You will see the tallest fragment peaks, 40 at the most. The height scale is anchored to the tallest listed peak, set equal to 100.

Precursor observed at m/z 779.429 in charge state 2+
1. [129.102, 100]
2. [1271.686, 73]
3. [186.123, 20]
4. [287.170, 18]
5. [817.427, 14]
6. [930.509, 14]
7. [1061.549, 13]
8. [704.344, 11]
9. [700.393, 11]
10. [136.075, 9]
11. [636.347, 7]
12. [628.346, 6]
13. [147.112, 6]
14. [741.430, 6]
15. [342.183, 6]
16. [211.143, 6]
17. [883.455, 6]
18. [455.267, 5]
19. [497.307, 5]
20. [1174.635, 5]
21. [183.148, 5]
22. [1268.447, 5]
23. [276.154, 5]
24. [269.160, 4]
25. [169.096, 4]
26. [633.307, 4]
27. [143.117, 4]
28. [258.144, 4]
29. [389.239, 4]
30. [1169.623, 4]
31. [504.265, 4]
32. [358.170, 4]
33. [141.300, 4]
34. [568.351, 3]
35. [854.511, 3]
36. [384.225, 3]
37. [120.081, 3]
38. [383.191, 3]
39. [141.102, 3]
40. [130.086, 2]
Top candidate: TGKPLMIIAEDIEK (prob. 99%)
Modifications: none; Monoisotopic mass: 1556.8484 Da; Bond coverage: 12 of 13; Order not shown by the fragments: T1-G2
Assigned peaks:
1. [129.102, 100] = y1-H2O
2. [1271.686, 73] = y11
3. [186.123, 20] = int GK
4. [287.170, 18] = b3
5. [817.427, 14] = y7
6. [930.509, 14] = y8
7. [1061.549, 13] = y9
8. [704.344, 11] = y6
9. [700.393, 11] = y12²⁺
10. [136.075, 9] = none
11. [636.347, 7] = y11²⁺
12. [628.346, 6] = b6
13. [147.112, 6] = y1
14. [741.430, 6] = b7
15. [342.183, 6] = int PLM
16. [211.143, 6] = int PL
17. [883.455, 6] = none
18. [455.267, 5] = int PLMI
19. [497.307, 5] = b5
20. [1174.635, 5] = y10
21. [183.148, 5] = int PL-CO
22. [1268.447, 5] = none
23. [276.154, 5] = y2
24. [269.160, 4] = b3-H2O
25. [169.096, 4] = none
26. [633.307, 4] = y5
27. [143.117, 4] = none
28. [258.144, 4] = y2-H2O
29. [389.239, 4] = y3
30. [1169.623, 4] = b11
31. [504.265, 4] = y4
32. [358.170, 4] = none
33. [141.300, 4] = none
34. [568.351, 3] = int PLMII
35. [854.511, 3] = b8
36. [384.225, 3] = b4
37. [120.081, 3] = none
38. [383.191, 3] = none
39. [141.102, 3] = none
40. [130.086, 2] = y1-NH3

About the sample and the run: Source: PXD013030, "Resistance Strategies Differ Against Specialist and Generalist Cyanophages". Sample conditions: organism: Synechococcus; treatment: cyanophage infection. The sample was digested using trypsin. Mass spectrometer: Q Exactive. Fragmentation method: HCD.